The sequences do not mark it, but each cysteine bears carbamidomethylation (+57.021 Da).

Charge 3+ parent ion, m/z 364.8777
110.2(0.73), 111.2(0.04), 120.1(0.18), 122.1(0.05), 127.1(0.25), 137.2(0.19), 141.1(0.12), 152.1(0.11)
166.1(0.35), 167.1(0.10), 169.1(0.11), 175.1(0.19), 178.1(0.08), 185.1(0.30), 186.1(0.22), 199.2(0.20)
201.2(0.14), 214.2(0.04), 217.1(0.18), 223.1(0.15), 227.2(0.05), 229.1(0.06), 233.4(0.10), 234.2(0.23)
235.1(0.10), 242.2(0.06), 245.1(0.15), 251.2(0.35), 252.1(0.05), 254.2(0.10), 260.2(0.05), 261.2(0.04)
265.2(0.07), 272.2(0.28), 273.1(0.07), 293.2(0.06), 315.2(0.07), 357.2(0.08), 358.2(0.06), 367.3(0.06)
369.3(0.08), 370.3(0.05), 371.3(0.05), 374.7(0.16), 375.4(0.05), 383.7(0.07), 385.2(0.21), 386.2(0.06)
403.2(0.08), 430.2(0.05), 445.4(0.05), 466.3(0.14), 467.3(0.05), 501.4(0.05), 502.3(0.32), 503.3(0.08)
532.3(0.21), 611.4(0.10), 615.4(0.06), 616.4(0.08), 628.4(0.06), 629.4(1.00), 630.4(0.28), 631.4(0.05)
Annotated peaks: 185.1 [y1], 272.2 [y2], 385.2 [y3], 532.3 [y4], 629.4 [y5], 315.2 [y5++], 214.2 [b2], 254.2 [y2-H2O], 367.3 [y3-H2O], 611.4 [y5-H2O], 110.2 [immonium H], 120.1 [immonium F], 386.2 [y3 iso1], 630.4 [y5 iso1]
Proposed peptides:
1. NVIHPFLSR[Label:13C(6)15N(4)], 99%
PTMs: a heavy SILAC label on R9
Calculated mass: 1091.6115 Da
Error: -0.2 ppm
Matched intensity: 39%
Bonds covered: 6 of 8
From protein: Valine--tRNA ligase (VARS1, P26640)
Position in protein: 563-571
Taxon: Homo sapiens
Residues the ladder does not order: N1-V2, I3-H4

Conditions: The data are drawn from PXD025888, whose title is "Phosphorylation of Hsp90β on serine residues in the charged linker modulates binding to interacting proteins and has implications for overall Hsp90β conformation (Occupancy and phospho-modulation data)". The sample originates from Homo sapiens. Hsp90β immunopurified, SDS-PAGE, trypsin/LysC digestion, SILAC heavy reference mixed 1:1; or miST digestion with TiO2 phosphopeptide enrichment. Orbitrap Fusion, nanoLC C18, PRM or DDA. Measurements were performed with Orbitrap Fusion as the instrument. Fragment m/z values are accurate only to about 0.5.